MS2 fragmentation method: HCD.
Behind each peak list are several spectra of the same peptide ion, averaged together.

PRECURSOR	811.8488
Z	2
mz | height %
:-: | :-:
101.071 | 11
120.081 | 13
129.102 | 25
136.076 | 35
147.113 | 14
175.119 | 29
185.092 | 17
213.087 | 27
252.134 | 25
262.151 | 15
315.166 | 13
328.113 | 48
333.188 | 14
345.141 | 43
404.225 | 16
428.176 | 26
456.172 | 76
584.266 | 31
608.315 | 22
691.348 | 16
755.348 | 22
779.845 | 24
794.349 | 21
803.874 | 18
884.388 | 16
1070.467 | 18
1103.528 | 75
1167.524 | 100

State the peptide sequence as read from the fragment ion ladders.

Precursor (2+) at m/z 811.8488: neutral mass 1621.683 Da.

The y-ion series, read from the C-terminus, with a start of 19.018 (water plus a proton):
y1 175.119: +156.101 = R
y2 262.151: +87.032 = S
y3 333.188: +71.037 = A
y4 404.225: +71.037 = A
y6 608.315: +204.090 = a gap that could be F + G
y7 755.348: +147.033 = M(+15.99)
y8 884.388: +129.040 = E
y9 1070.467: +186.079 = W
y10 1167.524: +97.057 = P
Between the last y ion and the whole peptide (MH+): 455.17 = residues left unassigned

Here is the b series, read from the N-terminus and starting from a proton (1.007):
b2 213.087: +212.080 = a gap that could be D + P
b3 328.113: +115.026 = D
b4 456.172: +128.059 = Q

Sequence with mass gaps: <gap 212.080>DQPWEM(+15.99)<gap 204.090>AASR.

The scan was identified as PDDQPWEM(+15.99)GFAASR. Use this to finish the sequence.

- PD: calculated 212.080, observed 212.080
- GF: calculated 204.090, observed 204.090
Its calculated mass is 1621.683 Da, and the precursor gives 1621.683.

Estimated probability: 0.99
Interpreted peaks: 101.071 imm. Q | 120.081 imm. F | 175.119 y1 | 185.092 a2 | 213.087 b2 | 262.151 y2 | 328.113 b3 | 333.188 y3 | 404.225 y4 | 428.176 a4 | 456.172 b4 | 584.266 y10²⁺ | 608.315 y6 | 691.348 y7-CH4SO | 755.348 y7 | 779.845 parent-CH4SO²⁺ | 884.388 y8 | 1070.467 y9 | 1103.528 y10-CH4SO | 1167.524 y10